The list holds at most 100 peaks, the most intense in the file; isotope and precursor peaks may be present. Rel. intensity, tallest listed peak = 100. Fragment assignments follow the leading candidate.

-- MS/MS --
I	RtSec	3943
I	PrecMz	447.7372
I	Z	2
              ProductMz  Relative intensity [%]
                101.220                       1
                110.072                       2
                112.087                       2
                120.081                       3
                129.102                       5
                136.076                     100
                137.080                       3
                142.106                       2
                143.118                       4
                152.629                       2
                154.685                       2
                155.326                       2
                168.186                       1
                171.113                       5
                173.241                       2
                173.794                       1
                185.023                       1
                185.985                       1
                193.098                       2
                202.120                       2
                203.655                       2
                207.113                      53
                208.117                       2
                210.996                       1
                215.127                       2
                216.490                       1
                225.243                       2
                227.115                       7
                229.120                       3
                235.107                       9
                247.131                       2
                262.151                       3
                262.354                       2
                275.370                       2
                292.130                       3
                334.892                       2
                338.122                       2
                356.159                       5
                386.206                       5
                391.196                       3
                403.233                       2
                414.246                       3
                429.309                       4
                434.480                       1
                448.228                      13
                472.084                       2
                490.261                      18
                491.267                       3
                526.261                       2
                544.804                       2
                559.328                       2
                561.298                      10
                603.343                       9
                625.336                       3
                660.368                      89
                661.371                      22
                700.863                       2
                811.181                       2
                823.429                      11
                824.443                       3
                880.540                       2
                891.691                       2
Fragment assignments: {"247.131": "y2 +EV", "403.233": "y3 +R", "490.261": "y4 +S", "603.343": "y5 +L", "660.368": "y6 +G", "823.429": "y7 +Y", "235.107": "b2 +AY", "292.130": "b3 +G", "229.120": "y2-H2O", "386.206": "y3-NH3", "207.113": "a2", "143.118": "int(GL-CO)", "171.113": "int(GL)", "414.246": "int(GLSR)", "112.087": "immonium R-NH3", "136.076": "immonium Y", "137.080": "immonium Y M+1", "208.117": "a2 M+1", "491.267": "y4 M+1", "661.371": "y6 M+1"}
Sequence: AYGLSREV
Confidence: 0.99
Modified residues: none
Calculated mass: 893.4607 Da
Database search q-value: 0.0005
Organism: Homo sapiens
Order not shown by the fragments: E7-V8

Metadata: The biological source of the sample is Homo sapiens. Sample details: material: peripheral blood mononuclear cells; clinical group: acute myeloid leukemia; extract: HLA-bound peptides (immunoprecipitation). No protease was added before measurement. MS/MS fragmentation: HCD.